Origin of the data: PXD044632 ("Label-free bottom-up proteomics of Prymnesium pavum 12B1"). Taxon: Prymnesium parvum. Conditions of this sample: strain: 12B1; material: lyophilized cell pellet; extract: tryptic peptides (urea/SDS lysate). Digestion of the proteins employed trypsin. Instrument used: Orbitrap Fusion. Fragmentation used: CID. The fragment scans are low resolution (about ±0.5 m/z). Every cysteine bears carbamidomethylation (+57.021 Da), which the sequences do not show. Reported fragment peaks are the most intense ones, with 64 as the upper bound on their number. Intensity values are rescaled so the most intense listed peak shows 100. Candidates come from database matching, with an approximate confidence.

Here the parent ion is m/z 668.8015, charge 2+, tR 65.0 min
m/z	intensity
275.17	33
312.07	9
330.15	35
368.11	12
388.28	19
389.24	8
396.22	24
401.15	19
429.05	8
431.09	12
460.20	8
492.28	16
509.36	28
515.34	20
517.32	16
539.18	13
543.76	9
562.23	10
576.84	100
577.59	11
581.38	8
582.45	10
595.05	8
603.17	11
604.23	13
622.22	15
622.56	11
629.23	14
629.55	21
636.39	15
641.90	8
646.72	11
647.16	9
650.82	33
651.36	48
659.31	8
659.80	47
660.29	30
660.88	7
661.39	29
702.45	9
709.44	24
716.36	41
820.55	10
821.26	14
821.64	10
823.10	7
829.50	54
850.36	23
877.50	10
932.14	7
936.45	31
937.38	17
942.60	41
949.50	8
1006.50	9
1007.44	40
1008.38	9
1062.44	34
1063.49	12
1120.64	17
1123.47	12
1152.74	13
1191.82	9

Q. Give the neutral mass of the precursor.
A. Multiplying (m/z − 1.00728) by 2 gives a neutral mass of 1335.588 Da.

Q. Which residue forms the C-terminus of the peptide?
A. Lysine, i.e. K.

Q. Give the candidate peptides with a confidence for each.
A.
- (ac)-SSIADCGSEIGAK [high, 99%]

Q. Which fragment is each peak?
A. y3 = 275.17, b3-H2O = 312.07, b3 = 330.15, y4 = 388.28, b4 = 401.15, y5 = 517.32, y6 or y12++ = 604.23, parent-H2O++ = 659.80, y7 = 661.39, y8 = 821.26, y9 = 936.45, y9 isotope = 937.38, b9 = 949.50, y10 = 1007.44, y10 isotope = 1008.38, b10 = 1062.44, b10 isotope = 1063.49, y11 = 1120.64

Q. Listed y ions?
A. y3, y4, y5, y7, y8, y9, y10 and y11.

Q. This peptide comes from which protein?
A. RING-type domain-containing protein (AB1Y20_005788, A0AB34J0L1), residues 2 to 14.